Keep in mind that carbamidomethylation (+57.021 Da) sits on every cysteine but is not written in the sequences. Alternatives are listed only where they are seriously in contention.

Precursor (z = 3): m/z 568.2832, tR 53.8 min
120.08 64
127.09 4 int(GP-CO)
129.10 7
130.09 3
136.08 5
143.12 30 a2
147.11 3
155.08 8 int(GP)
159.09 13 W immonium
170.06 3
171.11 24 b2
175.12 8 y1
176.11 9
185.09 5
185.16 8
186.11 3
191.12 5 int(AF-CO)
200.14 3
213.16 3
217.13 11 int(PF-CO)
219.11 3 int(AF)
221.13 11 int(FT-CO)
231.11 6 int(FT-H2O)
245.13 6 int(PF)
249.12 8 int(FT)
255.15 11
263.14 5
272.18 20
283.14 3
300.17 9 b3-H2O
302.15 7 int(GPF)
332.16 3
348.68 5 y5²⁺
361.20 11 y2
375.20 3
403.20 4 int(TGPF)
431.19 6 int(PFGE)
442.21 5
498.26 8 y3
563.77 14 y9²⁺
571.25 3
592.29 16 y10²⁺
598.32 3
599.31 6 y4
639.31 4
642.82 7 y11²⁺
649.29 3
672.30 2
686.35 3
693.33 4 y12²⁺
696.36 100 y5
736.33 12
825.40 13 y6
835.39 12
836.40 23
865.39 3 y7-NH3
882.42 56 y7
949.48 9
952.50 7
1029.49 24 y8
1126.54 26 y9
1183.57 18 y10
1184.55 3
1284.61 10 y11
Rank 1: VAFTTGPFGEPTHWR
Chance of being right: 0.99
Mods: none
Theoretical neutral mass: 1701.8263 Da
Explained intensity: 66%
Bond coverage: 13 of 14
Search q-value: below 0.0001
Protein: type I protein arginine methyltransferase (SMACR_02391, A0A8S8ZPJ7)
Taxon: Sordaria macrospora
Precursor neutral mass: 1701.828 Da

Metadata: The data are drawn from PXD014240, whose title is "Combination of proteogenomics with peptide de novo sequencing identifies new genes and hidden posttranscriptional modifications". Sample organism: Sordaria macrospora. Conditions of this sample: strain: R19027 (wild type); genotype: wild type; genome: PRJNA391581; material: mycelium; time: 7 days; medium: BMM liquid medium; method: trypsin digestion, pH 8. Protein digestion was performed with trypsin.